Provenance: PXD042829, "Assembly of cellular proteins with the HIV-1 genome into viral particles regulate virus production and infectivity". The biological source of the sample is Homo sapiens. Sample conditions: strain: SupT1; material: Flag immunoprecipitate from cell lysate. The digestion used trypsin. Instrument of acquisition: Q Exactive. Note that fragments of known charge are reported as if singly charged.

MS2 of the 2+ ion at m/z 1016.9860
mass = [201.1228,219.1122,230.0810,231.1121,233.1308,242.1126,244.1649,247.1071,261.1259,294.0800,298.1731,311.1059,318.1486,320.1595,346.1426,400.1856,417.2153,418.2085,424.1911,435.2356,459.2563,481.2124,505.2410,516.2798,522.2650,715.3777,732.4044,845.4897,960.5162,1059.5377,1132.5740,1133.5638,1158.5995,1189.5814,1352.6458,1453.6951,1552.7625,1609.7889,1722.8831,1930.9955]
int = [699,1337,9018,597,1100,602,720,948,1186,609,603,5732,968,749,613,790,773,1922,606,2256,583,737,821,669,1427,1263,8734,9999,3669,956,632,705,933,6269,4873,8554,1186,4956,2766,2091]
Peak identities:
435.2356,y3
522.2650,y4
732.4044,y6
845.4897,y7
960.5162,y8
1132.5740,y10
1189.5814,y11
1352.6458,y12
1453.6951,y13
1552.7625,y14
1609.7889,y15
1722.8831,y16
311.1059,b2
424.1911,b3
481.2124,b4
418.2085,y3-NH3
505.2410,y4-NH3
715.3777,y6-NH3
247.1071,b2-CH4SO
417.2153,b4-CH4SO
516.2798,b5-CH4SO
201.1228,internal VT
233.1308,internal M(ox)I-CO
261.1259,internal M(ox)I
318.1486,internal M(ox)IG
Possible peptides:
1. YM(ox)IGVTYGGDDIPLSPYR (confident, 99%)
Monoisotopic mass: 2031.9612 Da; Precursor mass error: -1.8 ppm; Bond coverage: 12 of 17; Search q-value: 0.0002; Protein: Filamin-B (FLNB, O75369); Neutral mass: 2031.957 Da; Order not shown by the fragments: Y1-M2, G9-D10, P13-L14, P16-R18